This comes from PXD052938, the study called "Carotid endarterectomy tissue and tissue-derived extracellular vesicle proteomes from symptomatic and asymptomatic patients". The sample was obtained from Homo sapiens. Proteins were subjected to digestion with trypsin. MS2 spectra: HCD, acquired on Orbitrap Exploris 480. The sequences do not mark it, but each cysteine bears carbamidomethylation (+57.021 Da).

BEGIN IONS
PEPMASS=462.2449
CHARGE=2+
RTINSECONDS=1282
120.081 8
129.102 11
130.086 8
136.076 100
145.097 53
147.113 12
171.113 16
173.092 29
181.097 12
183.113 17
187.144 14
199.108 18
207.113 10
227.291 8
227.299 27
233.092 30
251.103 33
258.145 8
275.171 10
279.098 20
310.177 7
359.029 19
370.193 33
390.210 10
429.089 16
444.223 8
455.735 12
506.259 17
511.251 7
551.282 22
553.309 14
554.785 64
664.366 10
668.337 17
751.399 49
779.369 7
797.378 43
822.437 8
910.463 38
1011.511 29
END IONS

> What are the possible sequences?
TASLFEQK, probability 99%

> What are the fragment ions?
145.097 is a2+ | 751.399 is y6+ | 173.092 is b2+ | 551.282 is y4+ | 147.113 is y1+ | 129.102 is y1-H2O+ | 664.366 is y5+ | 275.171 is y2+ | 822.437 is y7+ | 120.081 is imm. F | 130.086 is y1-NH3+ | 258.145 is y2-NH3+
Likely interfering peptide: YDPTIEDSYRK (3+, m/z 462.89): 279.098 is b2+ | 553.309 is y4+ | 668.337 is y5+ | 797.378 is y6+ | 910.463 is y7+ | 1011.511 is y8+